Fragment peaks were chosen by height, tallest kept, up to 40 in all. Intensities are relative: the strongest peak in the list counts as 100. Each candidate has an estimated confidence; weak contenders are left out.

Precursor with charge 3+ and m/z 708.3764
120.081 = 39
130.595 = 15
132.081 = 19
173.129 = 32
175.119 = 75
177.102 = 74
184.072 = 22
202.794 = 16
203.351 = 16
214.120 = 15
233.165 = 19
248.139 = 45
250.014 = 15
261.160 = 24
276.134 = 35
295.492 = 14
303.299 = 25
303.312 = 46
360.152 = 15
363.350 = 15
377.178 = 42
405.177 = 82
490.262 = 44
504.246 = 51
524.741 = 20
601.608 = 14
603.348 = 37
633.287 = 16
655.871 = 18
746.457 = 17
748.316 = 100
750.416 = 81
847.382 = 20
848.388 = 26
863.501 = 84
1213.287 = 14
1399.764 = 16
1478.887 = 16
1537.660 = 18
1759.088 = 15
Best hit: (cam)-FAEVEDVVNSILFLLSDR (75%)
Precursor neutral mass: 2122.107 Da
Assignments: b6 = 748.316; y7 = 863.501; b3 = 405.177; y6 = 750.416; y1 = 175.119; a1 = 177.102; b4 = 504.246; a2 = 248.139; y4 = 490.262; y3 = 377.178; immonium F = 120.081; y5 = 603.348; b2 = 276.134; int LF = 261.160; b7 = 847.382; int LF-CO = 233.165; b5 = 633.287; int VN = 214.120; y3-NH3 = 360.152

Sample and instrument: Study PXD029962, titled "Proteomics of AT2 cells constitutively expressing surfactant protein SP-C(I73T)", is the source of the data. Organism: Mus musculus. Digestion of the proteins employed trypsin. The mass spectrometer used was Q Exactive HF, with HCD as the fragmentation method.